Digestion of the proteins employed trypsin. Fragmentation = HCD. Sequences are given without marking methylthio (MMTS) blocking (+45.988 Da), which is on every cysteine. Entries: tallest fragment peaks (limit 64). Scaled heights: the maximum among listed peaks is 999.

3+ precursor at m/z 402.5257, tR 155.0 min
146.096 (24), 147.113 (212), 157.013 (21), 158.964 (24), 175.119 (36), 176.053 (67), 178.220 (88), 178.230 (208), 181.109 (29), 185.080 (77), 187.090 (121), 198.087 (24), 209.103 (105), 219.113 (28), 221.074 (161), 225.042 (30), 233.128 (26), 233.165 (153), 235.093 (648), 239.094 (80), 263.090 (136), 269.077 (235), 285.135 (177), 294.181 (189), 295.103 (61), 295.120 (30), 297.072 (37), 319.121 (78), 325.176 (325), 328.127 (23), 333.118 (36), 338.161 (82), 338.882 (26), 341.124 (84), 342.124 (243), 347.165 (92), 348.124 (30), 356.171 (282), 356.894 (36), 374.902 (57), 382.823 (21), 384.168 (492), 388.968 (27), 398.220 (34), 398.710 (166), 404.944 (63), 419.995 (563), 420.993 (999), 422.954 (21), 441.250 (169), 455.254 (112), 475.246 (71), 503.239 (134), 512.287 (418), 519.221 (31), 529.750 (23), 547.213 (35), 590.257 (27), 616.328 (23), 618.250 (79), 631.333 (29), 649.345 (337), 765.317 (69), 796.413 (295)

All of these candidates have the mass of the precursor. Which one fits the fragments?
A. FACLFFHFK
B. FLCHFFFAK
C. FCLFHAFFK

C. Number of matched b and y ions: 4 for A, 6 for B and 12 for C.

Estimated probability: 99%
Explained peaks: 512.287: y4; 649.345: y5; 325.176: y5²⁺; 796.413: y6; 356.171: internal FHA; 269.077: a2; 147.113: y1; 294.181: y2; 441.250: y3; 398.710: y6²⁺; 503.239: internal FHAF; 455.254: y7²⁺; 765.317: b6; 297.072: b2; 547.213: internal CLFH; 398.220: internal LFH; 529.750: y8²⁺